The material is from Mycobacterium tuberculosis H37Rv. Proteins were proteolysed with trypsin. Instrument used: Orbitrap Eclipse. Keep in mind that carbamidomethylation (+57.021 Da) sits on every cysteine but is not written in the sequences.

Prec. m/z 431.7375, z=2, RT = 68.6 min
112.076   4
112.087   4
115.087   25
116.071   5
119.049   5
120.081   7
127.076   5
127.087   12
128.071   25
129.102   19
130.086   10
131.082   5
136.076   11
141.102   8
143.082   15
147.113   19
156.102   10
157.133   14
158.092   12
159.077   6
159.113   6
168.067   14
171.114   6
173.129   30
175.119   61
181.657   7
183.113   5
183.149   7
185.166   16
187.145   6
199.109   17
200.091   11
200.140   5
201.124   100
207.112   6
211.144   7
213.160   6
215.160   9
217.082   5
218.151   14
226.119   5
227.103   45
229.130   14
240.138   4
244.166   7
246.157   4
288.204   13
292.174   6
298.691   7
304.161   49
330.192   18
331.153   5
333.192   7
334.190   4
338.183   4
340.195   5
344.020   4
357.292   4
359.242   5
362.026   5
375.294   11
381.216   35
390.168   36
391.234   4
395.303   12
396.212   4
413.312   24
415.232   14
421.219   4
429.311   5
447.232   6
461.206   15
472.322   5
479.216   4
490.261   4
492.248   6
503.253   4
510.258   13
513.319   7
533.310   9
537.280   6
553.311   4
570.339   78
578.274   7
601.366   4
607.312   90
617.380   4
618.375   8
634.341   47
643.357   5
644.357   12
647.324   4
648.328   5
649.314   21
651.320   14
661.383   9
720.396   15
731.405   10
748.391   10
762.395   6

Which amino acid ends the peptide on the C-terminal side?
Lysine, symbol K.

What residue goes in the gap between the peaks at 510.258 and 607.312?
It works out to 97.054, which fits proline (P) (residue mass 97.053).

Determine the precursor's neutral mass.
861.460 Da, obtained as 2 × (m/z − 1.00728).

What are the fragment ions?
a2 = 115.09, y1-H2O = 129.10, y1-NH3 = 130.09, imm(Y) = 136.08, b2 = 143.08, y1 = 147.11, y2-H2O = 200.14, y2-NH3 = 201.12, y2 = 218.15, y5^2 = 304.16, y3 = 381.22, int. PEY = 390.17, int. PEYA = 461.21, y4-H2O = 492.25, int. LPEY = 503.25, y4 = 510.26, y5 = 607.31, y6 = 720.40

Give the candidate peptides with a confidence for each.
{"AALPEYAK": "99%"}

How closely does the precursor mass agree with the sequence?
That is an error of +1.0 ppm, since the calculated m/z is 431.7371.

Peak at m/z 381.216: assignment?
For m/z 381.216, the assignment is y3: the last 3 residues (YAK), charge 1+.

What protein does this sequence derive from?
Alkyl hydroperoxide reductase AhpD (ahpD, P9WQB5), residues 8 to 15.

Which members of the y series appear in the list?
y1, y2, y3, y4, y5 and y6.